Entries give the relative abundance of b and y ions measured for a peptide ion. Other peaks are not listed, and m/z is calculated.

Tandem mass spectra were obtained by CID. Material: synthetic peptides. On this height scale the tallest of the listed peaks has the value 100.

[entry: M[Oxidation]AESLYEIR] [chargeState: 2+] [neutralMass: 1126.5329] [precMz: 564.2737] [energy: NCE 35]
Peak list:
980.5048; 7 = y_8+ / 953.4285; 8 = b_8+ / 909.4677; 61 = y_7+ / 840.3444; 11 = b_7+ / 780.4250; 100 = y_6+ / 711.3018; 11 = b_6+ / 693.3930; 35 = y_5+ / 580.3090; 77 = y_4+
548.2385; 19 = b_5+ / 455.2375; 1 = y_7++ / 435.1544; 10 = b_4+ / 417.2456; 33 = y_3+ / 348.1224; 37 = b_3+ / 347.2001; 1 = y_5++ / 288.2030; 24 = y_2+ / 219.0798; 29 = b_2+
175.1190; 6 = y_1+
END

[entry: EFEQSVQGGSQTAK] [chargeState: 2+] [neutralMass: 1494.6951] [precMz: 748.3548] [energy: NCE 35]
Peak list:
1349.5968; 7 = b_13+ / 1278.5597; 5 = b_12+ / 1219.5913; 4 = y_12+ / 1177.5120; 4 = b_11+ / 1090.5487; 14 = y_11+ / 1049.4534; 4 = b_10+ / 962.4902; 45 = y_10+ / 962.4214; 45 = b_9+
905.4000; 6 = b_8+ / 875.4581; 25 = y_9+ / 848.3785; 17 = b_7+ / 776.3897; 100 = y_8+ / 720.3199; 20 = b_6+ / 683.8335; 2 = y_13++ / 648.3311; 90 = y_7+ / 621.2515; 7 = b_5+
610.2993; 13 = y_12++ / 591.3097; 21 = y_6+ / 545.7780; 5 = y_11++ / 534.2882; 14 = y_5+ / 534.2195; 14 = b_4+ / 481.7487; 1 = y_10++ / 447.2562; 6 = y_4+ / 438.2327; 1 = y_9++
406.1609; 3 = b_3+ / 319.1976; 6 = y_3+ / 277.1183; 2 = b_2+ / 218.1499; 1 = y_2+
END

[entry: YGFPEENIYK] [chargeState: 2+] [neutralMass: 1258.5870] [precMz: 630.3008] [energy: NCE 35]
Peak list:
1113.4888; 2 = b_9+ / 1096.5310; 4 = y_9+ / 1039.5095; 4 = y_8+ / 950.4254; 2 = b_8+ / 892.4411; 100 = y_7+ / 837.3414; 1 = b_7+ / 795.3883; 4 = y_6+ / 723.2985; 2 = b_6+
666.3457; 2 = y_5+ / 594.2559; 2 = b_5+ / 537.3031; 2 = y_4+ / 520.2584; 31 = y_8++ / 465.2133; 1 = b_4+ / 446.7242; 14 = y_7++ / 423.2602; 1 = y_3+ / 398.1978; 1 = y_6++
368.1605; 19 = b_3+ / 310.1761; 3 = y_2+ / 221.0921; 7 = b_2+
END

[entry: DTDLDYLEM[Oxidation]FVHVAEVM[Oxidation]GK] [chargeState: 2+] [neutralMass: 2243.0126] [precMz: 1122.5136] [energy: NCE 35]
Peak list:
1893.8575; 33 = b_16+ / 1794.7891; 43 = b_15+ / 1684.8074; 12 = y_14+ / 1665.7465; 30 = b_14+ / 1594.7094; 24 = b_13+ / 1521.7440; 13 = y_13+ / 1495.6410; 22 = b_12+ / 1408.6599; 45 = y_12+
1358.5820; 10 = b_11+ / 1279.6173; 45 = y_11+ / 1259.5137; 20 = b_10+ / 1132.5819; 23 = y_10+ / 1112.4452; 2 = b_9+ / 1065.0001; 52 = y_18++ / 1049.4608; 34 = b_18++ / 1014.4763; 10 = y_17++
985.5135; 18 = y_9+ / 956.9628; 62 = y_16++ / 947.4324; 53 = b_16++ / 900.4208; 32 = y_15++ / 886.4451; 72 = y_8+ / 842.9073; 100 = y_14++ / 836.3672; 26 = b_7+ / 833.3769; 5 = b_14++
797.8583; 21 = b_13++ / 749.3862; 12 = y_7+ / 723.2832; 13 = b_6+ / 650.3178; 71 = y_6+ / 640.3123; 4 = y_11++ / 579.2807; 51 = y_5+ / 450.2381; 41 = y_4+ / 351.1697; 14 = y_3+
END

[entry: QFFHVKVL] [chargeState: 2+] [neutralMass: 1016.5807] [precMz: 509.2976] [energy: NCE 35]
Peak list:
889.5294; 1 = y_7+ / 886.4934; 6 = b_7+ / 787.4250; 27 = b_6+ / 742.4610; 27 = y_6+ / 659.3300; 24 = b_5+ / 595.3926; 14 = y_5+ / 560.2616; 8 = b_4+ / 458.3337; 34 = y_4+
445.2683; 5 = y_7++ / 443.7503; 100 = b_7++ / 423.2027; 6 = b_3+ / 394.2161; 11 = b_6++ / 371.7342; 10 = y_6++ / 359.2653; 41 = y_3+ / 330.1686; 1 = b_5++ / 298.2000; 6 = y_5++
276.1343; 10 = b_2+ / 231.1703; 38 = y_2+
END

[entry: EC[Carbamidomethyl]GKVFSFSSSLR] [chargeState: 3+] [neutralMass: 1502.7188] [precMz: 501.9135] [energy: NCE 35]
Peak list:
1129.4983; 1 = b_10+ / 1042.4662; 1 = b_9+ / 1029.5364; 1 = y_9+ / 955.4342; 1 = b_8+ / 930.4680; 1 = y_8+ / 808.3658; 1 = b_7+ / 783.3995; 13 = y_7+ / 721.3338; 1 = b_6+
696.3675; 20 = y_6+ / 687.8453; 2 = y_12++ / 665.3108; 1 = b_12++ / 608.7688; 21 = b_11++ / 607.8300; 23 = y_11++ / 579.3193; 3 = y_10++ / 574.2654; 1 = b_5+ / 565.2527; 1 = b_10++
549.2991; 100 = y_5+ / 521.7368; 1 = b_9++ / 515.2719; 4 = y_9++ / 478.2207; 15 = b_8++ / 475.1969; 1 = b_4+ / 465.7376; 9 = y_8++ / 462.2671; 70 = y_4+ / 404.6866; 2 = b_7++
392.2034; 9 = y_7++ / 375.2350; 29 = y_3+ / 361.1705; 2 = b_6++ / 348.6874; 19 = y_6++ / 347.1020; 1 = b_3+ / 290.0805; 3 = b_2+ / 288.2030; 7 = y_2+ / 287.6363; 1 = b_5++
275.1532; 16 = y_5++ / 238.1021; 1 = b_4++ / 231.6372; 3 = y_4++ / 188.1212; 1 = y_3++ / 175.1190; 4 = y_1+
END

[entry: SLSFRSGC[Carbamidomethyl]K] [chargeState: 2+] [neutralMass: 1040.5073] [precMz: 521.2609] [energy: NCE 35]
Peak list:
954.4825; 1 = y_8+ / 895.4091; 26 = b_8+ / 841.3985; 100 = y_7+ / 754.3665; 20 = y_6+ / 735.3784; 9 = b_7+ / 678.3569; 5 = b_6+ / 607.2980; 11 = y_5+ / 591.3250; 17 = b_5+
477.7449; 24 = y_8++ / 451.1969; 15 = y_4+ / 448.2082; 3 = b_8++ / 435.2238; 1 = b_4+ / 421.2029; 100 = y_7++ / 377.6869; 5 = y_6++ / 368.1928; 1 = b_7++ / 364.1649; 4 = y_3+
339.6821; 1 = b_6++ / 307.1435; 4 = y_2+ / 304.1527; 9 = y_5++ / 296.1661; 1 = b_5++ / 288.1554; 6 = b_3+ / 201.1234; 15 = b_2+ / 147.1128; 1 = y_1+
END

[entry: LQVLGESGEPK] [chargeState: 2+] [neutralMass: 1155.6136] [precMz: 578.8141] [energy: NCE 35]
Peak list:
1043.5367; 1 = y_10+ / 1010.5153; 1 = b_10+ / 915.4782; 100 = y_9+ / 913.4625; 30 = b_9+ / 816.4098; 65 = y_8+ / 784.4199; 4 = b_8+ / 727.3985; 5 = b_7+ / 703.3257; 64 = y_7+
646.3043; 8 = y_6+ / 640.3665; 4 = b_6+ / 522.2720; 6 = y_10++ / 517.2617; 9 = y_5+ / 511.3239; 5 = b_5+ / 458.2427; 2 = y_9++ / 454.3024; 21 = b_4+ / 430.2296; 5 = y_4+
408.7085; 1 = y_8++ / 373.2082; 3 = y_3+ / 341.2183; 40 = b_3+ / 244.1656; 19 = y_2+ / 242.1499; 49 = b_2+
END

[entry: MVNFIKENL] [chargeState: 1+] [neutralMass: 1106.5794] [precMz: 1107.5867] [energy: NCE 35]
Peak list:
976.5462; 84 = y_8+ / 976.4921; 84 = b_8+ / 877.4778; 22 = y_7+ / 862.4492; 100 = b_7+ / 763.4349; 12 = y_6+ / 733.4066; 9 = b_6+ / 616.3665; 17 = y_5+ / 605.3116; 43 = b_5+
503.2824; 57 = y_4+ / 492.2275; 33 = b_4+ / 375.1874; 15 = y_3+ / 345.1591; 11 = b_3+
END